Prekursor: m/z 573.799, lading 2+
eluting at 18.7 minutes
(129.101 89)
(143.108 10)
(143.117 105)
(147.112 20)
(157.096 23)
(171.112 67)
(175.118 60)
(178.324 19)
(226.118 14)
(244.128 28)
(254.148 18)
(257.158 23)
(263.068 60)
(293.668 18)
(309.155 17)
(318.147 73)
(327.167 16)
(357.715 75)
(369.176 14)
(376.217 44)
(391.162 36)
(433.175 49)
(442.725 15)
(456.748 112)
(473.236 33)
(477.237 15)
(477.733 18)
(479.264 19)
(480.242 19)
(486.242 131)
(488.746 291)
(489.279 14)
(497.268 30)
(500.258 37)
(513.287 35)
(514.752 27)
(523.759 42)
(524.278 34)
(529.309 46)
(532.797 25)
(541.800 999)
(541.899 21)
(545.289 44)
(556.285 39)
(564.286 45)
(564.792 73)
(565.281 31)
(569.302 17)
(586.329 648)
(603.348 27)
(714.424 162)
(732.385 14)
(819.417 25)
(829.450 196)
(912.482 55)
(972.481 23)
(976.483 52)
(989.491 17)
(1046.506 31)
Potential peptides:
1) GLM(ox)DKPTNVR, 0.99
Calculated mass: 1145.5863 Da; Matched intensity: 79%; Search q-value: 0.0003; Residues the ladder does not order: T7-V9
Explained peaks: 175.118 [y1]; 489.279 [y4]; 586.329 [y5]; 293.668 [y5++]; 714.424 [y6]; 357.715 [y6++]; 829.450 [y7]; 976.483 [y8]; 488.746 [y8++]; 545.289 [y9++]; 171.112 [b2]; 318.147 [b3]; 433.175 [b4]; 972.481 [b9]; 257.158 [y2-NH3]; 569.302 [y5-NH3]; 912.482 [y8-CH4SO]; 456.748 [y8-CH4SO++]; 513.287 [y9-CH4SO++]; 254.148 [b3-CH4SO]; 369.176 [b4-CH4SO]; 497.268 [b5-CH4SO]; 477.733 [b9-H2O++]; 143.117 [a2]; 541.800 [parent-CH4SO++]; 564.792 [parent-H2O++]; 565.281 [parent-NH3++]; 244.128 [internal-DK]; 263.068 [internal-M(ox)D]; 391.162 [internal-M(ox)DK]

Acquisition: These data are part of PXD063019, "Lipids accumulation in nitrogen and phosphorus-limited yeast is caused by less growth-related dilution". The study's record names Yarrowia lipolytica and Rhodotorula toruloides. Conditions of this sample: strain: IFO0880; material: cells; method: label-free data-dependent acquisition, Orbitrap Fusion Lumos. The peptides result from digestion with trypsin. Dissociation method: HCD.